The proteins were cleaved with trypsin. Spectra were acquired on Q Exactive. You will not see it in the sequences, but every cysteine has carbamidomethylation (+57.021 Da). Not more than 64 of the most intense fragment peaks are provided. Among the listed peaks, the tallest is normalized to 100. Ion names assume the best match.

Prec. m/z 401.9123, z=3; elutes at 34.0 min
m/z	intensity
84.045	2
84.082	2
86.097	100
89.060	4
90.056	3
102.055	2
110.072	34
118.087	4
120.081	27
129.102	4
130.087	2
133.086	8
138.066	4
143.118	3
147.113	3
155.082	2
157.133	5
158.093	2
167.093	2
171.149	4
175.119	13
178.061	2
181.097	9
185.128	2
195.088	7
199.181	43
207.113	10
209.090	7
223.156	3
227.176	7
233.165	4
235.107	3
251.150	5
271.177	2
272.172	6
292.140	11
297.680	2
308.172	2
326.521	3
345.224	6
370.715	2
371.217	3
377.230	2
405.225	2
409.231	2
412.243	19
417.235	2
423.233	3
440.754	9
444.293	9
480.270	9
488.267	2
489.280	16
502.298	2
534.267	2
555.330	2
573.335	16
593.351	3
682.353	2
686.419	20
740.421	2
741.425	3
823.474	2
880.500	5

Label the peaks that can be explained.
y1 +R (175.119); y3 +GI (345.224); y4 +V (444.293); y5 +E (573.335); y6 +L (686.419); y7 +H (823.474); y7++ (412.243); y8 +G (880.500); y8++ (440.754); y9++ +P (489.280); y9+++ (326.521); b2 +LI (227.176); y1-NH3 (158.093); y2-NH3 (271.177); y5-H2O (555.330); y9-H2O++ (480.270); a2 (199.181); int. PG (155.082); int. GH-CO (167.093); int. GH (195.088); int. HL-CO (223.156); int. HL (251.150); int. PGH (292.140); int. GHL (308.172); int. IPGH (405.225); int. PGHLE (534.267); immonium E-H2O (84.045); immonium L/I (86.097); immonium E (102.055); immonium H (110.072)

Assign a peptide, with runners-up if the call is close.
LIPGHLEVGIR
Reliability: 99%
Lower-ranked matches: nothing close